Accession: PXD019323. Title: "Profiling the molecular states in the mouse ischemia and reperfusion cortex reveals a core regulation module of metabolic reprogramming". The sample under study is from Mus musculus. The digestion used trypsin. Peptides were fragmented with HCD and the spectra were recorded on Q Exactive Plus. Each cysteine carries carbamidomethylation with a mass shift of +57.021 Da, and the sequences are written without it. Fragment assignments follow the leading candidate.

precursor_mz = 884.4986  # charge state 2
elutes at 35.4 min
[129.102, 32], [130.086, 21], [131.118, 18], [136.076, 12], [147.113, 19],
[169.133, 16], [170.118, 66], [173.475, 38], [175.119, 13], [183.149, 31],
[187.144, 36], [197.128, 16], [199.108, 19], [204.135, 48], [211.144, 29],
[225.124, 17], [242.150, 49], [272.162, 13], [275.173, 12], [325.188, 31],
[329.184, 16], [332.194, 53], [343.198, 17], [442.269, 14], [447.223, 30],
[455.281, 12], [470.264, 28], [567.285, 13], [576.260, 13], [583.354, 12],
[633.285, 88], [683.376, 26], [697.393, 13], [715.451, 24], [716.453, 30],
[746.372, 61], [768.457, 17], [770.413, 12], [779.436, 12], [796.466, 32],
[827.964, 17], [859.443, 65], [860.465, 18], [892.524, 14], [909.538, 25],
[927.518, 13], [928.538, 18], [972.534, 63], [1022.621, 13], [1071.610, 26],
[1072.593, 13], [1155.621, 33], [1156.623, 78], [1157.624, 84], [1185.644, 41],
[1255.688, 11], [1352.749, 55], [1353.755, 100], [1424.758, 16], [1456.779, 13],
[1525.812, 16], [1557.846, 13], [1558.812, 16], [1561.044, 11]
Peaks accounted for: 147.113 [y1] | 204.135 [y2] | 275.173 [y3] | 332.194 [y4] | 447.223 [y5] | 576.260 [y6] | 633.285 [y7] | 746.372 [y8] | 859.443 [y9] | 972.534 [y10] | 1071.610 [y11] | 1185.644 [y12] | 1456.779 [y14] | 1557.846 [y15] | 779.436 [y15^2] | 827.964 [y16^2] | 211.144 [b2] | 583.354 [b5] | 697.393 [b6] | 796.466 [b7] | 909.538 [b8] | 455.281 [b8^2] | 1022.621 [b9] | 129.102 [y1-H2O] | 130.086 [y1-NH3] | 770.413 [y15-H2O^2] | 892.524 [b8-NH3] | 183.149 [a2] | 768.457 [a7] | 199.108 [int(PT)] | 272.162 [int(GK(hib))] | 329.184 [int(K(hib)N)] | 470.264 [int(PTGK(hib))] | 683.376 [int(PTGK(hib)NV)]
Proposed peptide: LPTGK(hib)NVLLLGEDGAGK
Assignment confidence: 85%
Alternatives: another sequence or form (prob. 15%)
Elemental formula: C78H134N20O26
Theoretical neutral mass: 1766.9778 Da
Matched intensity: 51%
From protein: Cytoplasmic dynein 1 light intermediate chain 1 (Dync1li1, Q8R1Q8)
Protein positions: 64-80
Neutral mass: 1766.983 Da
Residues the ladder does not order: G4-K5